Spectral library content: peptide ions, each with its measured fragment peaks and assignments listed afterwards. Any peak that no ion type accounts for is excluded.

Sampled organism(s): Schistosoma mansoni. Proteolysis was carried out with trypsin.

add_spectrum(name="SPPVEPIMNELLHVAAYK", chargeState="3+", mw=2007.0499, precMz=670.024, ions={
    147.11: (15, "y_1"),
    157.10: (100, "a_2"),
    169.13: (50, "int. PV-CO"),
    183.15: (26, "int. PI-CO"),
    185.09: (46, "b_2"),
    197.13: (44, "int. PV"),
    211.14: (16, "int. PI"),
    264.13: (7, "b_3-H2O"),
    282.14: (7, "b_3"),
    294.18: (8, "int. PPV"),
    310.18: (11, "y_2"),
    326.17: (32, "int. PVE"),
    381.21: (15, "b_4"),
    423.22: (12, "int. PPVE"),
    452.25: (24, "y_4"),
    510.25: (7, "b_5"),
    551.32: (17, "y_5"),
    585.27: (4, "int. PIMNE"),
    633.36: (5, "int. PPVEPI"),
    688.38: (38, "y_6"),
    801.46: (28, "y_7"),
    914.54: (18, "y_8"),
    1043.59: (9, "y_9"),
    1157.63: (35, "y_10"),
    1288.67: (41, "y_11"),
    1498.80: (51, "y_13")
})
Assignment confidence: very high

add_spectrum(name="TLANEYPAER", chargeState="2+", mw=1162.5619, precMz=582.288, ions={
    84.04: (10, "imm E-H2O"),
    86.10: (26, "imm L/I"),
    87.06: (14, "imm N"),
    102.06: (11, "imm E"),
    136.08: (12, "imm Y"),
    175.12: (22, "y_1"),
    187.14: (91, "a_2"),
    215.14: (35, "b_2"),
    455.23: (12, "y_4-NH3"),
    472.25: (44, "y_4"),
    635.31: (50, "y_5"),
    764.36: (22, "y_6"),
    878.40: (46, "y_7"),
    949.44: (100, "y_8")
})
Assignment confidence: very high

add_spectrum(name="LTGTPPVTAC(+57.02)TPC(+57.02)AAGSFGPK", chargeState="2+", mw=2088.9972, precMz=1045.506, ions={
    147.11: (10, "y_1"),
    197.13: (9, "b_2-H2O"),
    201.12: (4, "int. VT"),
    215.14: (5, "b_2"),
    244.17: (14, "y_2"),
    294.18: (11, "int. PPV"),
    301.19: (10, "y_3"),
    395.23: (5, "int. TPPV"),
    448.25: (7, "y_4"),
    592.31: (11, "y_6"),
    663.34: (9, "y_7"),
    991.46: (43, "y_10"),
    1092.51: (7, "y_11"),
    1252.55: (21, "y_12"),
    1323.57: (10, "y_13"),
    1424.64: (15, "y_14"),
    1620.74: (10, "y_16"),
    1717.81: (100, "y_17")
})
Assignment confidence: very high